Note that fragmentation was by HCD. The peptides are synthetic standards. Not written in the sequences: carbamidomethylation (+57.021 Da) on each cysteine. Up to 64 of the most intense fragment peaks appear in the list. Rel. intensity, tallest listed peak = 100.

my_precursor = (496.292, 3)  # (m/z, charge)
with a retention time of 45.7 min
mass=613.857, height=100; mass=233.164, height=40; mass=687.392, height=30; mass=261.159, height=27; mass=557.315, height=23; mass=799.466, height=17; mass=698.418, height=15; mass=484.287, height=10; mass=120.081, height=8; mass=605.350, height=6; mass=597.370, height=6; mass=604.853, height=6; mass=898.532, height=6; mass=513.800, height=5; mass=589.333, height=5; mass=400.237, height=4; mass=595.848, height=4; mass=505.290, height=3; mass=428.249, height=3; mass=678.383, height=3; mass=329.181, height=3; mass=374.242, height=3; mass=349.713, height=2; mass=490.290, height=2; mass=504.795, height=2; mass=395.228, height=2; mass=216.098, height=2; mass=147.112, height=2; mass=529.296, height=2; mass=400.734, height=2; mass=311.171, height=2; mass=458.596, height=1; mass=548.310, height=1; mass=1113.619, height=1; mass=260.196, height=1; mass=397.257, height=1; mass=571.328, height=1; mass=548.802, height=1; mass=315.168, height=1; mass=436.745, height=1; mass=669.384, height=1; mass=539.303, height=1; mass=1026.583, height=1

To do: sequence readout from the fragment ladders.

Precursor (3+) at m/z 496.292: neutral mass 1485.854 Da.

The y ladder begins at 19.018 (water plus a proton) and is read from the C-terminus:
y1 147.112: +128.094 = K
y2 260.196: +113.084 = L/I
y3 397.257: +137.061 = H
y4 484.287: +87.030 = S
y5 597.370: +113.083 = L/I
y6 698.418: +101.048 = T
y7 799.466: +101.048 = T
y8 898.532: +99.066 = V
y9 1026.583: +128.051 = Q
y10 1113.619: +87.036 = S
MH+ exceeds the last y ion by 373.24, corresponding to a stretch that the mass alone does not identify

Reading the b ions from the N-terminus, with a proton (1.007) as the start:
b2 261.159: +260.152 = a mass that would fit F + L/I
b3 374.242: +113.083 = L/I
b5 589.333: +215.091 = a mass that would fit N + T, or Q + S

The steps fix <gap 260.152>LSQVTTLSHLK, where a mass stands for residues that they leave open. L is written for L/I.

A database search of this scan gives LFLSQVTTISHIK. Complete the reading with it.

Gap 260.152 -> LF (260.152)
Peptide mass: 1485.856 Da (calculated).

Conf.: 99%
Ions assigned: 147.112 y1 | 260.196 y2 | 397.257 y3 | 484.287 y4 | 597.370 y5 | 698.418 y6 | 349.713 y6(2+) | 799.466 y7 | 400.237 y7(2+) | 898.532 y8 | 1026.583 y9 | 513.800 y9(2+) | 1113.619 y10 | 557.315 y10(2+) | 613.857 y11(2+) | 687.392 y12(2+) | 458.596 y12(3+) | 261.159 b2 | 374.242 b3 | 589.333 b5 | 504.795 y9-H2O(2+) | 505.290 y9-NH3(2+) | 548.310 y10-H2O(2+) | 548.802 y10-NH3(2+) | 604.853 y11-H2O(2+) | 605.350 y11-NH3(2+) | 678.383 y12-H2O(2+) | 571.328 b5-H2O | 233.164 a2 | 490.290 precursor-H2O(3+) | 216.098 int(SQ) | 311.171 int(LSQ-H2O) | 315.168 int(SQV) | 329.181 int(LSQ) | 428.249 int(LSQV) | 120.081 immonium F